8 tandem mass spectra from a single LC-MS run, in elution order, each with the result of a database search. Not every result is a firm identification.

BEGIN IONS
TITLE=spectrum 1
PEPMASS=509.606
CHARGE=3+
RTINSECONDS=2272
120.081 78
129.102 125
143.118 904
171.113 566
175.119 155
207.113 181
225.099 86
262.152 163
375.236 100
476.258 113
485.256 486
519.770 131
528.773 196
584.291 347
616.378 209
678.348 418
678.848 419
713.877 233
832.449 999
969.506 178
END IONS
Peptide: VAGIESHSELQISR isolated at M+1 (prob. 90%)
Modifications: none
Elemental formula: C64H108N20O23
Residues whose order the peaks leave open: G3-E5, S8-E9, L10-Q11
Identified fragments: 143.118 a2, 171.113 b2, 175.119 y1, 225.099 internal-SH, 262.152 y2, 375.236 y3, 476.258 y8-H2O++, 485.256 y8++, 519.770 y9-H2O++, 528.773 y9++, 584.291 y10-H2O++, 616.378 y5, 678.348 y12++, 678.848 y12++ iso1, 713.877 y13++, 832.449 y7, 969.506 y8

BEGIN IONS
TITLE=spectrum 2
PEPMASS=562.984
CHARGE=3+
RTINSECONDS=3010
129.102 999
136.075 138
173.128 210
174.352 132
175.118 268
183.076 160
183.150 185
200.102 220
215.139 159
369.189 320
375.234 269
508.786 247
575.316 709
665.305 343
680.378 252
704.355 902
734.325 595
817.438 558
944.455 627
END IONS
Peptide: AQKETIAKLEAELSR (prob. 99%)
Modifications: none
Elemental formula: C72H127N21O25
Residues whose order the peaks leave open: A1-Q2, E4-I6, A7-K8, A11-E12, L13-S14
Identified fragments: 175.118 y1, 183.076 b2-NH3, 200.102 b2, 215.139 internal-TI, 375.234 y3, 508.786 y9++, 575.316 y5, 680.378 y12++, 704.355 y6, 817.438 y7

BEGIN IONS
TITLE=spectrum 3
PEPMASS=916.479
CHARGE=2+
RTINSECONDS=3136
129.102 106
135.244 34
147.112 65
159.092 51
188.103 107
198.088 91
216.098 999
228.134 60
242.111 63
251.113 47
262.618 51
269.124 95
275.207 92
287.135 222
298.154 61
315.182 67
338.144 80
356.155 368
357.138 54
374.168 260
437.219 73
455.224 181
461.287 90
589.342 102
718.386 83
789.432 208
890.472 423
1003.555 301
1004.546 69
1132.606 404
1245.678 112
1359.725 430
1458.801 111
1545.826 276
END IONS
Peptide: NTASVNLELTAEQWKK (prob. 99%)
Modifications: none
Elemental formula: C80H130N22O27
Residues whose order the peaks leave open: N1-T2
Identified fragments: 129.102 y1-H2O, 147.112 y1, 159.092 imm W, 188.103 a2, 198.088 b2-H2O, 216.098 b2, 228.134 internal-NL, 269.124 b3-H2O, 275.207 y2, 287.135 b3, 315.182 internal-WK, 356.155 b4-H2O, 357.138 b4-NH3, 374.168 b4, 455.224 b5-H2O, 461.287 y3, 589.342 y4, 718.386 y5, 789.432 y6, 890.472 y7, 1003.555 y8, 1132.606 y9, 1245.678 y10, 1359.725 y11, 1458.801 y12, 1545.826 y13

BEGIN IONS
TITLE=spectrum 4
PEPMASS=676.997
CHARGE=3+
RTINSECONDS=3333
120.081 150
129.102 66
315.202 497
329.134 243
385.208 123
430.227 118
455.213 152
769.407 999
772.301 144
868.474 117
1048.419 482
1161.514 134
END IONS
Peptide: GPKSDDDGFEIVPIEDPAK (prob. 90%)
Modifications: none
Elemental formula: C89H137N21O33
Residues whose order the peaks leave open: G1-G8, F9-E10, P13-E15, P17-K19
Identified fragments: 120.081 imm F, 129.102 y1-H2O, 315.202 y3, 385.208 y7++, 430.227 y4, 455.213 internal-PIED, 769.407 y7, 772.301 b8, 868.474 y8, 1048.419 b10, 1161.514 b11

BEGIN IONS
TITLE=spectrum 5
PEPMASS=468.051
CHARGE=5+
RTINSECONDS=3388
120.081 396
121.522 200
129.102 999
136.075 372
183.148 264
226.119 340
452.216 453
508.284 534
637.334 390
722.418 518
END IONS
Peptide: KKM[Oxidation]VPDFYVDSIADLLPALQG (prob. 60%)
Identified fragments: 120.081 imm F, 129.102 b2++, 136.075 imm Y

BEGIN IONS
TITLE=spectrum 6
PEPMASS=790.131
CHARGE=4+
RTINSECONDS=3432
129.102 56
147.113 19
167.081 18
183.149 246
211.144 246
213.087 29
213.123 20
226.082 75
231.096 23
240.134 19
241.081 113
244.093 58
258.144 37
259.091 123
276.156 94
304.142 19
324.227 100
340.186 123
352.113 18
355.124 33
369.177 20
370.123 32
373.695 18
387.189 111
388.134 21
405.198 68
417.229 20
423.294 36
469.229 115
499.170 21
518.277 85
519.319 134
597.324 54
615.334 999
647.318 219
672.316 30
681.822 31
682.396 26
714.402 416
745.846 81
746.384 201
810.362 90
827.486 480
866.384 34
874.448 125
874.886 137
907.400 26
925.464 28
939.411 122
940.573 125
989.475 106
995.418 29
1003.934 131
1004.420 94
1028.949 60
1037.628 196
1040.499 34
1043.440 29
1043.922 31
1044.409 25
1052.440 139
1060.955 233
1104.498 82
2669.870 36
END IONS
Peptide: M[Oxidation]RLTEVQDDKEEEEEENPLLVPLEEK (prob. 99%)
Modifications: oxidation on M1
Elemental formula: C133H217N33O53S
Residues whose order the peaks leave open: M1-R2, K10-E12, P22-L23
Identified fragments: 129.102 y1-H2O, 147.113 y1, 183.149 internal-PL-CO, 211.144 internal-PL, 213.087 internal-TE-H2O, 231.096 internal-TE, 241.081 internal-EE-H2O, 244.093 internal-QD, 258.144 y2-H2O, 259.091 internal-EE, 276.156 y2, 304.142 b2, 324.227 internal-PLL, 340.186 internal-PLE, 370.123 internal-EEE-H2O, 373.695 b6++, 387.189 y3-H2O, 388.134 internal-EEE, 405.198 y3, 417.229 b3, 423.294 internal-PLLV, 469.229 internal-PLEE, 518.277 b4, 519.319 y9++, 597.324 y5-H2O, 615.334 y5, 647.318 b5, 672.316 b11-H2O++, 714.402 y6, 745.846 b12++, 746.384 b6, 810.362 b13++, 827.486 y7, 866.384 b14-NH3++, 874.448 b7, 874.886 b14++, 939.411 b15++, 940.573 y8, 989.475 b8, 995.418 b16-NH3++, 1003.934 b16++, 1037.628 y9, 1040.499 b9-CH4SO, 1052.440 b17-NH3++, 1060.955 b17++, 1104.498 b9

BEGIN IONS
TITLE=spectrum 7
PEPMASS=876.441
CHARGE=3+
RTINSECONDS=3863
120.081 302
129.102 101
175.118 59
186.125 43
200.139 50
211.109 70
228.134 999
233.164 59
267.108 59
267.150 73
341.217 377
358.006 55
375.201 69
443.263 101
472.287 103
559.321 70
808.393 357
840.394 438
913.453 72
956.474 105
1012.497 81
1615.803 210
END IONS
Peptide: LNLFFQGKPPFM[Oxidation]TQQQM[Oxidation]SPLSR (prob. 90%)
Modifications: oxidation on M12 and oxidation on M17
Elemental formula: C118H183N31O33S2
Residues whose order the peaks leave open: L1-N2, F4-K8, P9-M17, P19-S21
Identified fragments: 120.081 imm F, 175.118 y1, 186.125 internal-GK, 200.139 a2, 211.109 b2-NH3, 228.134 b2, 341.217 b3, 375.201 internal-NLF, 472.287 y4, 559.321 y5, 808.393 y14-CH4SO++, 840.394 y14++

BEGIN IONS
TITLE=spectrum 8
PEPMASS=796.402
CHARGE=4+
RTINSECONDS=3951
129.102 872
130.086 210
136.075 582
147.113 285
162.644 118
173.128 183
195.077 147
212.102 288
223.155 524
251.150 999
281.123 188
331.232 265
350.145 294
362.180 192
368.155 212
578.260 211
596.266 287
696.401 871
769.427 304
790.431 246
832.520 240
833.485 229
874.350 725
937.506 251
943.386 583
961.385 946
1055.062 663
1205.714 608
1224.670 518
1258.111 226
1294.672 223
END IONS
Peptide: HLEESYDSLSDELAKLQAQETVHEVALK (prob. 90%)
Modifications: none
Elemental formula: C138H220N36O50
Residues whose order the peaks leave open: H1-L2, E3-S5, Y6-D7, S10-Q17, A18-V22, H23-V25, A26-L27
Identified fragments: 129.102 y1-H2O, 130.086 y1-NH3, 136.075 imm Y, 147.113 y1, 223.155 a2, 251.150 b2, 331.232 y3, 362.180 b3-H2O, 578.260 b5-H2O, 596.266 b5, 696.401 y6, 874.350 b7, 943.386 b8-H2O, 961.385 b8, 1055.062 y19++, 1224.670 y11

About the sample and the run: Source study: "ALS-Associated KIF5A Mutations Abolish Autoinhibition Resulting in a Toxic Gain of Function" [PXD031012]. Species of origin: Homo sapiens. The sample: strain: SK-N-AS; material: cell lysate; treatment: anti-V5 immunoprecipitation; time: 24 h after transfection; extract: V5 immunoprecipitate eluate; method: nanoLC C18, positive mode, DDA, Q Exactive. Enzymatic digestion was performed using trypsin.